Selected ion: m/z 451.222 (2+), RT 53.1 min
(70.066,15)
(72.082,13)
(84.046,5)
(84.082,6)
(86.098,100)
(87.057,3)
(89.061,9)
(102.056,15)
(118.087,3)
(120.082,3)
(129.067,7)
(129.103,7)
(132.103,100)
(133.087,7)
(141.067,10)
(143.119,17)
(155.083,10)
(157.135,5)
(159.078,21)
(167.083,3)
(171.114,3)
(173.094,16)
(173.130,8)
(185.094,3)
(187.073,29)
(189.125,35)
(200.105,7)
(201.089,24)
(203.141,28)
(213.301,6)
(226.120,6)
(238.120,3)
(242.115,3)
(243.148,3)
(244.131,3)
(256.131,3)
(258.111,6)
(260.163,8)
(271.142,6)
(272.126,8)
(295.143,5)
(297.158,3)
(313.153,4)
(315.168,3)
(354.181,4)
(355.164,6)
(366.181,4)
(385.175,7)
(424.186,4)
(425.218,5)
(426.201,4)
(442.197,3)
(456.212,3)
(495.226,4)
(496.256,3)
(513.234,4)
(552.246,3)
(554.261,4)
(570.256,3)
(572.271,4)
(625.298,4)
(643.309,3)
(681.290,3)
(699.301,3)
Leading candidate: GEAGPSAEAL
Confidence in the match: 0.65
Other contenders: SAEAPGGEAL, 0.35
Peaks accounted for, assuming the first:
| m/z | ion |
|---|---|
| 70.066 | P immonium |
| 84.046 | E-H2O immonium |
| 86.098 | L/I immonium |
| 102.056 | E immonium |
| 129.067 | int AG |
| 132.103 | y1 |
| 155.083 | int GP |
| 159.078 | a2 |
| 167.083 | int PS-H2O |
| 173.094 | int EA-CO |
| 185.094 | int PS |
| 187.073 | b2 |
| 201.089 | int EA |
| 203.141 | y2 |
| 226.120 | int AGP |
| 238.120 | int PSA-H2O |
| 242.115 | int GPS |
| 256.131 | int PSA |
| 258.111 | b3 |
| 272.126 | int AEA |
| 313.153 | int AGPS |
| 355.164 | int EAGP |
| 385.175 | int PSAE |
| 456.212 | int PSAEA |
| 552.246 | b7-H2O |
| 570.256 | b7 |
| 681.290 | b8-H2O |
| 699.301 | b8 |

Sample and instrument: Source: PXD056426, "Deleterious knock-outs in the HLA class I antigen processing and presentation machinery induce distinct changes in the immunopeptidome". The material is from Homo sapiens. Sample details: strain: HAP1; material: cultured cells; extract: HLA class I immunopeptides (W6/32 immunoprecipitation). Prep note: protease digestion skipped. Setup: Q Exactive HF, HCD.